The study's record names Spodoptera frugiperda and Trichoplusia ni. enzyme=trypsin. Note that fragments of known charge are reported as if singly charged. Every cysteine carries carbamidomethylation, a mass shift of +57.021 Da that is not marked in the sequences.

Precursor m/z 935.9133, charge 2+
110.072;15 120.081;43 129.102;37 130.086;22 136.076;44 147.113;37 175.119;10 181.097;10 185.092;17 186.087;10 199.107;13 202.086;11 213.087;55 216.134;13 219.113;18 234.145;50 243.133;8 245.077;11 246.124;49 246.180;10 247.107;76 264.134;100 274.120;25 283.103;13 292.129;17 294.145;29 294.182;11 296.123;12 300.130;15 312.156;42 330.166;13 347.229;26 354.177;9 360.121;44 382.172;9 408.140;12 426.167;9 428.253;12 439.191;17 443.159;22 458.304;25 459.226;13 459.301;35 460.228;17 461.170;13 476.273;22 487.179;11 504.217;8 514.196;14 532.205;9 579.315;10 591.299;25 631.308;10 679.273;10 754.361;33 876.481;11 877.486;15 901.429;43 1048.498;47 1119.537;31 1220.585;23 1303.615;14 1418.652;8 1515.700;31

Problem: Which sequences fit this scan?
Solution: QYPDM[+15.9949]TAFFYDELSK, 99%

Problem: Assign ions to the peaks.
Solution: 147.11 [y1] | 234.15 [y2] | 347.23 [y3] | 476.27 [y4] | 591.30 [y5] | 754.36 [y6] | 901.43 [y7] | 1048.50 [y8] | 1119.54 [y9] | 1220.59 [y10] | 292.13 [b2] | 129.10 [y1-H2O] | 130.09 [y1-NH3] | 216.13 [y2-H2O] | 1303.62 [y11-CH4SO] | 1418.65 [y12-CH4SO] | 1515.70 [y13-CH4SO] | 274.12 [b2-H2O] | 487.18 [b4-NH3] | 264.13 [a2] | 185.09 [int(PD-CO)] | 213.09 [int(PD)] | 219.11 [int(AF)] | 243.13 [int(EL)] | 245.08 [int(DE)] | 312.16 [int(ELS-H2O)] | 330.17 [int(ELS)] | 360.12 [int(PDM[+15.9949])] | 408.14 [int(YDE)] | 426.17 [int(FYD)] | 461.17 [int(PDM[+15.9949]T)] | 532.21 [int(PDM[+15.9949]TA)] | 679.27 [int(PDM[+15.9949]TAF)] | 120.08 [immonium F] | 136.08 [immonium Y]

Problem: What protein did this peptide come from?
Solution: Fanconi anemia group D2 protein (LOC118262539, A0A9R0CUR9, Spodoptera frugiperda), residues 583 to 597 (shared; other genes: 1).

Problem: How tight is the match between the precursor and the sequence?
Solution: Theoretical m/z 935.9138; mass error -0.6 ppm.